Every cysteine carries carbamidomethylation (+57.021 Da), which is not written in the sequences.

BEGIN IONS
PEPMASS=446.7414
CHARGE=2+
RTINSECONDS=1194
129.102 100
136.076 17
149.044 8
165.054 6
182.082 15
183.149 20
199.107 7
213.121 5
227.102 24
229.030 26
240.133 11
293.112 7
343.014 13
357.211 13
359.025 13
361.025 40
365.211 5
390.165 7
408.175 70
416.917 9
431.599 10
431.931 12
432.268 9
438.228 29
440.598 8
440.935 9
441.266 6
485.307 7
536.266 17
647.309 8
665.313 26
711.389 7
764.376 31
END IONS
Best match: KVEKPEY
Posterior probability: 0.99
PTMs: none
Backbone bonds with an ion: 5 of 6
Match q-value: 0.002
Observed mass: 891.468 Da
Order taken from the database: P5-E6
Assigned peaks:
y3 408.175
y6 764.376
precursor-NH3++ 438.228
y5 665.313
int(PE) 227.102
Y immonium 136.076
y4 536.266
y1 182.082
b3 357.211
y5-H2O 647.309
y2-H2O 293.112
y3-H2O 390.165
b4 485.307
int(PE-CO) 199.107

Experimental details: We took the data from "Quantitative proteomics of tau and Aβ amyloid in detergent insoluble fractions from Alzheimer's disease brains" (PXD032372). organism=Homo sapiens. For digestion, Lys-N was used. Instrument: Orbitrap Eclipse; fragmentation: HCD.